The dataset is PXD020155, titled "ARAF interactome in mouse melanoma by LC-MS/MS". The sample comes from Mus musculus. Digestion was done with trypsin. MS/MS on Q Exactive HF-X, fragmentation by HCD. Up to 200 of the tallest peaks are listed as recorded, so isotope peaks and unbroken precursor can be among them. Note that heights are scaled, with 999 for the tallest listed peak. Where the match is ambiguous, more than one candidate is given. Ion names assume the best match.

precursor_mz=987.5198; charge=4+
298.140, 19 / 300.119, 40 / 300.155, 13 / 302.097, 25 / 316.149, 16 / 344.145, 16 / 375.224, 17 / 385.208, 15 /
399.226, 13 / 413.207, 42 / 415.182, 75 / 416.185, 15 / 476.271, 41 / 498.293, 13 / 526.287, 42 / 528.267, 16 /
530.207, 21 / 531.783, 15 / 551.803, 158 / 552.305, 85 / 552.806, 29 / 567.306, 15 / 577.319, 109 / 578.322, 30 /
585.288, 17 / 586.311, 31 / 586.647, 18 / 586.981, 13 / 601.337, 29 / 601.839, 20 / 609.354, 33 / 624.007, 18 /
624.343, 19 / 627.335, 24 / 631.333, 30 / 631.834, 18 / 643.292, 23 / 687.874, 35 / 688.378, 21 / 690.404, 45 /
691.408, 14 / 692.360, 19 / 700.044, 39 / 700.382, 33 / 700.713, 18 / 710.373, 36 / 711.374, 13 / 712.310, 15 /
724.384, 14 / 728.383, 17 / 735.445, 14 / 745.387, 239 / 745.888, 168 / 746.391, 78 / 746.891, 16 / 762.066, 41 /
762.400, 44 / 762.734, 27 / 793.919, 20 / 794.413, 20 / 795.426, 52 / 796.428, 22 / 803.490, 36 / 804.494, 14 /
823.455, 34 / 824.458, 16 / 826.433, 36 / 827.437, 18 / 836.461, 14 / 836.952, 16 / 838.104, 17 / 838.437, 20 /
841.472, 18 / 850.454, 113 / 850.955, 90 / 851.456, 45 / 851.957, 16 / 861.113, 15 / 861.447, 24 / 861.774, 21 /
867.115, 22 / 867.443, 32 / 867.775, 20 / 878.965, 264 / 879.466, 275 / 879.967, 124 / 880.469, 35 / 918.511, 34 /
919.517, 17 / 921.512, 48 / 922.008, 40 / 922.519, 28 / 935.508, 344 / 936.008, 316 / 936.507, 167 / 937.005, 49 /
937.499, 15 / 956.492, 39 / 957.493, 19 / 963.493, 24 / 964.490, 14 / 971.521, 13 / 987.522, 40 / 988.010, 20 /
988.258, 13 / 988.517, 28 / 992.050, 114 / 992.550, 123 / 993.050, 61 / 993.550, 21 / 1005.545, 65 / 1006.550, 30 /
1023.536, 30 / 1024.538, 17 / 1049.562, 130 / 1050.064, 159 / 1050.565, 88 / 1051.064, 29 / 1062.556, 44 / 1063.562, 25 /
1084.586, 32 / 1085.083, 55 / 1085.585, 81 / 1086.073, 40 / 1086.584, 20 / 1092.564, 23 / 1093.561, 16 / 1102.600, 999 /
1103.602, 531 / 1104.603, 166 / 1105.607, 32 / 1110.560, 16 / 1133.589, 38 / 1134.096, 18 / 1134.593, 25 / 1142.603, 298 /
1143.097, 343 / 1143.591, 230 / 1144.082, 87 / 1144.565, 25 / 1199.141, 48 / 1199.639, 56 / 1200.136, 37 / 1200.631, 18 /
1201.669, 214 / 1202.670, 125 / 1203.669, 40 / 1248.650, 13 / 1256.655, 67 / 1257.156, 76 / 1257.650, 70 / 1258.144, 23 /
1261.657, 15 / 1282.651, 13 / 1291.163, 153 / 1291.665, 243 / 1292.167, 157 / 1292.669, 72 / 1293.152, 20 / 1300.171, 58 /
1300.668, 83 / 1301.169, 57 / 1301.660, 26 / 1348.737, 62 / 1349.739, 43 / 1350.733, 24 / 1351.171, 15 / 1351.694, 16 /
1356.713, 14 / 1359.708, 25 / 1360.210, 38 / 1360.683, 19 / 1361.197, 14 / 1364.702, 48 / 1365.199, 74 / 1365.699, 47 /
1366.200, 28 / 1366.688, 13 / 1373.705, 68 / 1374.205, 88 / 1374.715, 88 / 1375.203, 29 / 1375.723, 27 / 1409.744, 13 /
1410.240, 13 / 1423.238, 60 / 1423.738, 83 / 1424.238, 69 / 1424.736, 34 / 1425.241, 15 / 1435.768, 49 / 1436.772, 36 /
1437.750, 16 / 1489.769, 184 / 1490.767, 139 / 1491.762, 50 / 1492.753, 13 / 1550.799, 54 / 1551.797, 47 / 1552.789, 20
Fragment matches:
298.140 → int. LDS-18
300.119 → int. PSD
300.155 → int. LDA
302.097 → int. DAD
316.149 → int. LDS
344.145 → int. DLD
375.224 → y3
399.226 → int. GILD
415.182 → int. LDAD
416.185 → int. LDAD 13C
476.271 → y4
526.287 → int. PSDLI
531.783 → b9(2+)
551.803 → y10(2+)
552.305 → y10(2+) 13C
552.806 → y10(2+) 13C2
567.306 → b10(2+)
577.319 → y5
578.322 → y5 13C
586.311 → b16(3+)
586.647 → b16(3+) 13C
586.981 → b16(3+) 13C2
601.337 → y11(2+)
601.839 → y11(2+) 13C
624.007 → b17(3+)
624.343 → b17(3+) 13C
627.335 → int. PSDLIT
631.333 → b11(2+)
631.834 → b11(2+) 13C
687.874 → b12(2+)
688.378 → b12(2+) 13C
690.404 → y6
691.408 → y6 13C
700.044 → b19(3+)
700.382 → b19(3+) 13C
700.713 → b19(3+) 13C2
745.387 → b13(2+)
745.888 → b13(2+) 13C
746.391 → b13(2+) 13C2
746.891 → b13(2+) 13C3
762.066 → b21(3+)
762.400 → b21(3+) 13C
762.734 → b21(3+) 13C2
793.919 → b14(2+)
803.490 → y7
804.494 → y7 13C
826.433 → b7
827.437 → b7 13C
838.104 → b23(3+)
838.437 → b23(3+) 13C
850.454 → b15(2+)
850.955 → b15(2+) 13C
851.456 → b15(2+) 13C2
851.957 → b15(2+) 13C3
867.115 → b24(3+)
867.443 → b24(3+) 13C
867.775 → b24(3+) 13C2
878.965 → b16(2+)
879.466 → b16(2+) 13C
879.967 → b16(2+) 13C2
880.469 → b16(2+) 13C3
918.511 → y8
919.517 → y8 13C
935.508 → b17(2+)
936.008 → b17(2+) 13C
936.507 → b17(2+) 13C2
937.005 → b17(2+) 13C3
963.493 → b8
964.490 → b8 13C
987.522 → precursor(4+)
992.050 → b18(2+)
992.550 → b18(2+) 13C
993.050 → b18(2+) 13C2
993.550 → b18(2+) 13C3
1005.545 → y9
1006.550 → y9 13C
1049.562 → b19(2+)
1050.064 → b19(2+) 13C
1050.565 → b19(2+) 13C2
1051.064 → b19(2+) 13C3
1062.556 → b9
1063.562 → b9 13C
1084.586 → y10-18
1085.083 → b20(2+)
1085.585 → b20(2+) 13C
1102.600 → y10
1103.602 → y10 13C
1104.603 → y10 13C2
1105.607 → a10
1133.589 → b10
1134.593 → b10 13C
1142.603 → b21(2+)
1143.097 → b21(2+) 13C
1143.591 → b21(2+) 13C2
1199.141 → b22(2+)
1199.639 → b22(2+) 13C
1200.136 → b22(2+) 13C2
1200.631 → b22(2+) 13C3
1201.669 → y11
1202.670 → y11 13C
1203.669 → y11 13C2
1256.655 → b23(2+)
1257.156 → b23(2+) 13C
1257.650 → b23(2+) 13C2
1258.144 → b23(2+) 13C3
1261.657 → b11
1291.163 → b24-18(2+)
1291.665 → b24-18(2+) 13C
1292.167 → b24-18(2+) 13C2
1292.669 → b24-18(2+) 13C3
1300.171 → b24(2+)
1300.668 → b24(2+) 13C
1301.169 → b24(2+) 13C2
1301.660 → b24(2+) 13C3
1348.737 → y12
1349.739 → y12 13C
1350.733 → y12 13C2
1364.702 → b25-18(2+)
1365.199 → b25-18(2+) 13C
1365.699 → b25-18(2+) 13C2
1366.200 → b25-18(2+) 13C3
1373.705 → b25(2+)
1374.205 → b25(2+) 13C
1374.715 → b25(2+) 13C2
1423.238 → b26(2+)
1423.738 → b26(2+) 13C
1424.238 → b26(2+) 13C2
1424.736 → b26(2+) 13C3
1435.768 → y13
1436.772 → y13 13C
1489.769 → b13
1490.767 → b13 13C
1491.762 → b13 13C2
1492.753 → b13 13C3
1550.799 → y14
1551.797 → y14 13C
1552.789 → y14 13C2
Sequence: AYQIRGHHVAQLDPLGILDADLDSFVPSDLITTIDK
Confidence in the match: confident, 99%
Formula: C177H280N46O56
Precursor mass error: +0.6 ppm
Bonds covered: 27 of 35
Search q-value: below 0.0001
Protein match: 2-oxoglutarate dehydrogenase-like, mitochondrial (Ogdhl, E9Q7L0)
Organism: Mus musculus
Order not fixed by the main ion series: A1-H7, I34-K36